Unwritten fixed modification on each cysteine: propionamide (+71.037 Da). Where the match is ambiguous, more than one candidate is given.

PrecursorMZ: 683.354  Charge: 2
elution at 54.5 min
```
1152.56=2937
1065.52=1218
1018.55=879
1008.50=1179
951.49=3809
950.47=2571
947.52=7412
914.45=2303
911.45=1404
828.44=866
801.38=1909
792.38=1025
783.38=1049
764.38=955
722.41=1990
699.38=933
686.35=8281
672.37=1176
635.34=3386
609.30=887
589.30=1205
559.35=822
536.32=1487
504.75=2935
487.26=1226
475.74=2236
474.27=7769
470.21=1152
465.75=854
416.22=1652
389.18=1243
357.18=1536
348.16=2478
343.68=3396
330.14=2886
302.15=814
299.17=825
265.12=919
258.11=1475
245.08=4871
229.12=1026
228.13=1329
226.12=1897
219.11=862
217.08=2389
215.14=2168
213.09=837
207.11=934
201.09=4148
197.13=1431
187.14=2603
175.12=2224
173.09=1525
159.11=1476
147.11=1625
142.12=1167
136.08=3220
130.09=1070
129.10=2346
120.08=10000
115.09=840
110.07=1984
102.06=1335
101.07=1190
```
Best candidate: EAFAPQYLAVEK
Confidence: high
Close rivals: -
Mods: none; Molecular formula: C64H96N14O19; Calculated monoisotopic mass: 1364.6976 Da; From protein: 3-ketoacyl-CoA thiolase, mitochondrial (ACAA2, Q3T0R7); Location: 321-332; Specificity: one end was not made by the enzyme; Order not shown by the fragments: E1-A2, P5-Q6, L8-E11
Fragment matches: 147.11 [y1+], 559.35 [y5+], 722.41 [y6+], 947.52 [y8+], 474.27 [y8++], 1018.55 [y9+], 201.09 [b2+], 348.16 [b3+], 129.10 [y1-H2O+], 130.09 [y1-NH3+], 465.75 [y8-NH3++], 330.14 [b3-H2O+], 102.06 [a1+], 173.09 [a2+], 389.18 [internal PQY], 672.37 [internal PQYLAV], 101.07 [imm Q], 120.08 [imm F], 136.08 [imm Y]

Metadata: This one is from Bos taurus. The sample: strain: German Holstein; material: kidney cortex and medulla; medium: total mixed ration, 15% crude protein. Digestion of the proteins employed trypsin. Acquisition instrument: Q Exactive HF.